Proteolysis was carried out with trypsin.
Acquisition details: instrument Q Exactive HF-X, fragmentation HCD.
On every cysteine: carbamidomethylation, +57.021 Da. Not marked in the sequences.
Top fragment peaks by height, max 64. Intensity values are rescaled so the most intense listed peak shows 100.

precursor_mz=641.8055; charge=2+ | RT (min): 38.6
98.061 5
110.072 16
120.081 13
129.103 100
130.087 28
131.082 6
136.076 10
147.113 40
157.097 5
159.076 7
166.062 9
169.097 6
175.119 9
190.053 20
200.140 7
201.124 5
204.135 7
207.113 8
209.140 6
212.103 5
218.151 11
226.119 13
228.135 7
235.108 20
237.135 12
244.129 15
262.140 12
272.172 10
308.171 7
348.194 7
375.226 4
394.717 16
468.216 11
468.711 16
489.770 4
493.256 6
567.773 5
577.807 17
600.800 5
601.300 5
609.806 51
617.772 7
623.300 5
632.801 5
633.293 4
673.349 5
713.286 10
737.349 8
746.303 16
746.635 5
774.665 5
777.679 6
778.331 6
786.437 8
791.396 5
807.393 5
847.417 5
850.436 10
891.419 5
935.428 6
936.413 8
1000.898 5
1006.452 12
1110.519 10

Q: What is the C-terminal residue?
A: Lysine, i.e. K.

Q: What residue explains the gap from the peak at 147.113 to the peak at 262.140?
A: The gap amounts to 115.027; the matching residue is aspartate (D) at residue mass 115.027.

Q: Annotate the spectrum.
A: 129.103 y1-H2O, 130.087 y1-NH3, 147.113 y1, 190.053 b1, 244.129 y2-H2O, 262.140 y2, 375.226 y3, 489.770 y8^2, 609.806 prec-CH4SO^2, 632.801 prec-H2O^2, 633.293 prec-NH3^2, 673.349 y6-CH4SO, 737.349 y6, 786.437 y7-CH4SO, 850.436 y7

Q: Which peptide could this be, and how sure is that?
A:
#1 [Acetyl]-M[Oxidation]DKLNTM[Oxidation]LDK 99%

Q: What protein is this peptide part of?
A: Receptor expression-enhancing protein (Esi_0038_0152, D8LM28), residues 1 to 10.